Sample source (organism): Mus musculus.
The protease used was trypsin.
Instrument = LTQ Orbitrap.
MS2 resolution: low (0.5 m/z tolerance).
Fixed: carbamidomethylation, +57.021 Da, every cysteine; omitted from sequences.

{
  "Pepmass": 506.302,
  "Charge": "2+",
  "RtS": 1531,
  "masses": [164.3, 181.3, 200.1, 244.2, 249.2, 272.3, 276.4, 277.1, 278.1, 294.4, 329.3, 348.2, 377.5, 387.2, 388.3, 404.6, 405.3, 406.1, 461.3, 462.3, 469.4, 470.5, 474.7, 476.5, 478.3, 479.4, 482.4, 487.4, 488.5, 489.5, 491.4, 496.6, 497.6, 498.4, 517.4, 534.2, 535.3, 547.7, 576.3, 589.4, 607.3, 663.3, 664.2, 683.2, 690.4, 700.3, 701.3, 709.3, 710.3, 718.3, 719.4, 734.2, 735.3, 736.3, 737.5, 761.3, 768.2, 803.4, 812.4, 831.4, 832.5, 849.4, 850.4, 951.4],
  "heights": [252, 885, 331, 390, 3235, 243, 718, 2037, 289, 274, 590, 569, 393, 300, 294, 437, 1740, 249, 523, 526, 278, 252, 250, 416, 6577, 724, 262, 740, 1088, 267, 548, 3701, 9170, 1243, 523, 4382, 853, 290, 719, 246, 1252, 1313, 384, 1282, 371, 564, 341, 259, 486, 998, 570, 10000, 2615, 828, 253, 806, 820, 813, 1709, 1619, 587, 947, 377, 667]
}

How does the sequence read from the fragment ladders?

Precursor (2+) at m/z 506.302: neutral mass 1010.589 Da.

y series (read from the C-terminus; start 19.018, water plus a proton):
y 478.3: +459.3 = a gap (residues unknown)
y 607.3: +129.0 = E
y 736.3: +129.0 = E
y 849.4: +113.1 = L/I
Going from the last y ion to the whole peptide (MH+): 162.2 = a gap (residues unknown)

Reading from the N-terminal end, the b series starts at a proton (1.007):
b 405.3: +404.3 = a gap (residues unknown)
b 534.2: +128.9 = E
b 718.3: +184.1 = maybe A + L/I, or P + S; order not shown
b 831.4: +113.1 = L/I
From the final b ion to the whole peptide (MH+ minus water): 162.2 = a gap (residues unknown)

These singly charged ions give only part of the sequence: [gap 162.2]LEE[gap 184.1]L[gap 162.2]. Leu and Ile weigh the same, so both are written L.

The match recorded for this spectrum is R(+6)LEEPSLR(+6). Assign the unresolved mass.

- R(+6): calculated 162.121, observed 162.2
- PS: calculated 184.085, observed 184.1
- R(+6): calculated 162.121, observed 162.2
The peptide's calculated mass is 1010.591 Da.

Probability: 0.99
Fragment annotation: 478.3 = y4, 607.3 = y5, 736.3 = y6, 849.4 = y7, 405.3 = b3, 534.2 = b4, 718.3 = b6, 831.4 = b7, 277.1 = y2-NH3, 461.3 = y4-NH3, 387.2 = b3-H2O, 700.3 = b6-H2O, 803.4 = a7, 497.6 = prec-H2O^2, 406.1 = b3 13C, 479.4 = y4 13C, 535.3 = b4 13C, 737.5 = y6 13C, 832.5 = b7 13C, 850.4 = y7 13C